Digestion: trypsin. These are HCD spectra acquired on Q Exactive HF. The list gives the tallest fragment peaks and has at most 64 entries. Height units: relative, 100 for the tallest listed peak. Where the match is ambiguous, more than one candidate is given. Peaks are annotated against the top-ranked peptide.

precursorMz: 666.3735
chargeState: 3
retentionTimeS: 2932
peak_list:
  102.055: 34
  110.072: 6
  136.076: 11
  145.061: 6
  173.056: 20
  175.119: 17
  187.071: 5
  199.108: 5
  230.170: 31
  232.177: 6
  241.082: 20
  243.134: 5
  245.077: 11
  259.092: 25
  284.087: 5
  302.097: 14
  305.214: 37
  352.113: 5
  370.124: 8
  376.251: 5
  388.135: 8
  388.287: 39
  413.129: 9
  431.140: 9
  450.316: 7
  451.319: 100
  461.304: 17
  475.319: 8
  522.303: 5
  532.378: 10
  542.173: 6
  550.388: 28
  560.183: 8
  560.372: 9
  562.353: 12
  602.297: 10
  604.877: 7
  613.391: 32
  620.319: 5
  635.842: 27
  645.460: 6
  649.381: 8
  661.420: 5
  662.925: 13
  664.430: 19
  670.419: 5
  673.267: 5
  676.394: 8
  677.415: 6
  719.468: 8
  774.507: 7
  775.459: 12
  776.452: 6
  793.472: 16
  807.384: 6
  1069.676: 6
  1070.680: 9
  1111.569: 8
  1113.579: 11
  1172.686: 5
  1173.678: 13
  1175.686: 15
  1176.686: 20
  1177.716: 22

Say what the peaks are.
y1 +K[TMTpro] = 451.319; y2 +V = 550.388; y3 +N = 664.430; y4 +E = 793.472; y5^2 +K[TMTpro] = 613.391; y6^2 +V = 662.925; y7^2 +L = 719.468; b2 +GD = 173.056; b3 +E = 302.097; b4 +E = 431.140; b5 +E = 560.183; b6 +L = 673.267; y2-H2O = 532.378; y4-H2O = 775.459; y4-NH3 = 776.452; y5-NH3^2 = 604.877; b3-H2O = 284.087; b4-H2O = 413.129; b5-H2O = 542.173; a2 = 145.061; EEE-H2O internal = 370.124; EEE internal = 388.135; LVK[TMTpro] internal = 645.460; VK[TMTpro]E internal = 661.420; K[TMTpro]EN internal = 676.394; ELVK[TMTpro] internal = 774.507; immonium E = 102.055; cleaved tag = 305.214

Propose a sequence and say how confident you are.
GDEEELVK[TMTpro]ENVK[TMTpro], probability 0.99